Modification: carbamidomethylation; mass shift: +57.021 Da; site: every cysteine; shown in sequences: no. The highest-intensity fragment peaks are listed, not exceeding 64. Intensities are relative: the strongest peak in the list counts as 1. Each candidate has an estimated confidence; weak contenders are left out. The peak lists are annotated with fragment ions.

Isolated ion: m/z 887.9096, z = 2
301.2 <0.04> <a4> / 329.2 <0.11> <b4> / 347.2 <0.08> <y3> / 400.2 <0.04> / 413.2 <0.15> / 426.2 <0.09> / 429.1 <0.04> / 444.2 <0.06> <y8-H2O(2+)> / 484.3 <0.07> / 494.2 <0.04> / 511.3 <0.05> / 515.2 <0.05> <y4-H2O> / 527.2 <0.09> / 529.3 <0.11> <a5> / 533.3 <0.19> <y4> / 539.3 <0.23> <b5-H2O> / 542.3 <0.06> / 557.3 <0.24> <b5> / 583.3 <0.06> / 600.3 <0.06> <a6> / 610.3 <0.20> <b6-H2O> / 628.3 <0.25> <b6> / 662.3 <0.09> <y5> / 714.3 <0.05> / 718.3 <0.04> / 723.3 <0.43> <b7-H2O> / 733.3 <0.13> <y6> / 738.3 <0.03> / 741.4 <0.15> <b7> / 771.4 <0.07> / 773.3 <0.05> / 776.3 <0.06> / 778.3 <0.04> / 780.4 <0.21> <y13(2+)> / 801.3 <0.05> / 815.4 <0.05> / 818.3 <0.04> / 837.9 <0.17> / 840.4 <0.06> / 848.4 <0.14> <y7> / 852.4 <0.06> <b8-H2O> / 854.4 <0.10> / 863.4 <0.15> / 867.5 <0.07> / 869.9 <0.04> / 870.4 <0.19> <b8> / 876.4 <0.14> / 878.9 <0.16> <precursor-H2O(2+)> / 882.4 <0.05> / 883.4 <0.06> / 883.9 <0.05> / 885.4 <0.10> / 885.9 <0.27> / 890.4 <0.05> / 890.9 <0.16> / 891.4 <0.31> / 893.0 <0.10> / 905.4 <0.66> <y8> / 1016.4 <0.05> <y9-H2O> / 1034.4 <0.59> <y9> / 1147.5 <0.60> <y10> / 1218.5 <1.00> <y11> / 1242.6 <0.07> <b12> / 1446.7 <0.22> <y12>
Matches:
1. GSALK[+100.0160]ALEGDAEWEAK - 0.90
PTMs: succinylation on K5; Calculated mass: 1773.8421 Da; Intensity explained: 68%; Bond coverage: 11 of 15; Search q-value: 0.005; Observed mass: 1773.805 Da

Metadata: The peptides result from digestion with trypsin. Fragment tolerance: 0.5 m/z.